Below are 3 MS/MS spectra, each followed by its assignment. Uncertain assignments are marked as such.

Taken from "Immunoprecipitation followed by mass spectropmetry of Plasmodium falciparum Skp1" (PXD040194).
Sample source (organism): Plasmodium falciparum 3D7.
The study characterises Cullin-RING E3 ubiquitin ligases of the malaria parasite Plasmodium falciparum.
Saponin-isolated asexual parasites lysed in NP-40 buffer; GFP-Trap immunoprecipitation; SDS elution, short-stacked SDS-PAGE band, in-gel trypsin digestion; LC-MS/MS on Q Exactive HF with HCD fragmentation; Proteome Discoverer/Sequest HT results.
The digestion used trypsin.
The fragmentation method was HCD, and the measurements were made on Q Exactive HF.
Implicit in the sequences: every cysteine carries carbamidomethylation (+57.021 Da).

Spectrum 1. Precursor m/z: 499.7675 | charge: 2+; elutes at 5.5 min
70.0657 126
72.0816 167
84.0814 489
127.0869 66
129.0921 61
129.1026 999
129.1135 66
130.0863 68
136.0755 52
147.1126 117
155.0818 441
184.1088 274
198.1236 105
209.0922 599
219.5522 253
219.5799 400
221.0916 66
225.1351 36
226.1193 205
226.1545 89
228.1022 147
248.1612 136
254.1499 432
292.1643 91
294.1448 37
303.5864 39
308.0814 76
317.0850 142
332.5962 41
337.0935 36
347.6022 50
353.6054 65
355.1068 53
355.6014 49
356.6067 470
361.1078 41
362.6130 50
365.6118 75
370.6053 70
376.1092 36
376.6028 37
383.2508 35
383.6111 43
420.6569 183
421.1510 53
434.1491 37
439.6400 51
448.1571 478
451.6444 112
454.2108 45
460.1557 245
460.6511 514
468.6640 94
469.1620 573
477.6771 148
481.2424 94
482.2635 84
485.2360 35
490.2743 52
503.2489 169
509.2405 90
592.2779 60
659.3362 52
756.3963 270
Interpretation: unknown

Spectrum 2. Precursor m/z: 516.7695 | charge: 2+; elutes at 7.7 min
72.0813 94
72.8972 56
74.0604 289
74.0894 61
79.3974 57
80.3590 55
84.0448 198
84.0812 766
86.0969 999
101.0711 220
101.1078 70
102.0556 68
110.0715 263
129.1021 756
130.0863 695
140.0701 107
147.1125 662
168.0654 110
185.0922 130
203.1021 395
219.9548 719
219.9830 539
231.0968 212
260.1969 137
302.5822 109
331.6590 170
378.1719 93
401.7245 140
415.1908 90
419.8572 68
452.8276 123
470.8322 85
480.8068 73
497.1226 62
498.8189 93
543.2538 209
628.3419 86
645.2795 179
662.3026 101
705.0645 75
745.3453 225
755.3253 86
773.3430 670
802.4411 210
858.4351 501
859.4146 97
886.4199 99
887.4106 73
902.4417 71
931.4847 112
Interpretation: TEEREQIK - 0.70
Fragment ions:
mz,ion
74.0604,a1+
84.0448,imm E-H2O
84.0812,imm K-NH3
86.0969,imm L/I
101.0711,imm Q
101.1078,imm K
102.0556,imm E
129.1021,y1-H2O+
130.0863,y1-NH3+
147.1125,y1+
203.1021,a2+
231.0968,b2+
260.1969,y2+
378.1719,b6-H2O++
401.7245,y6++
415.1908,internal EER
543.2538,internal EREQ
645.2795,b5+
745.3453,a6+
755.3253,b6-H2O+
773.3430,b6+
802.4411,y6+
858.4351,a7+
886.4199,b7+
931.4847,y7+

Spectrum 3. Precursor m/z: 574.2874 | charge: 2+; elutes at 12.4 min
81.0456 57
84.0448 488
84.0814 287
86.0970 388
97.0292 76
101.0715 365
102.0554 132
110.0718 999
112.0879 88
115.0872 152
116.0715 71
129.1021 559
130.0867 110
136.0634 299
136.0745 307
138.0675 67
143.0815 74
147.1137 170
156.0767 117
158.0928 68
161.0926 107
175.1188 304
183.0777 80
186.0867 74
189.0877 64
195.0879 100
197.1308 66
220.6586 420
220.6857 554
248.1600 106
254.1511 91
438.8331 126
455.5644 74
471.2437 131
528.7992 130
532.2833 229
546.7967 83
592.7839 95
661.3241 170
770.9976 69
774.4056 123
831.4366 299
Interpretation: TSQGLETQQR - 0.95
Precursor error: -2.3 ppm
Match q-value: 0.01
Order not shown by the fragments: T1-S2, T7-Q9
Fragment ions:
mz,ion
84.0448,imm E-H2O
86.0970,imm L/I
101.0715,imm Q
102.0554,imm E
112.0879,imm R-NH3
158.0928,y1-NH3+
161.0926,a2+
175.1188,y1+
189.0877,b2+
471.2437,y8-H2O++
532.2833,y4+
661.3241,y5+
774.4056,y6+
831.4366,y7+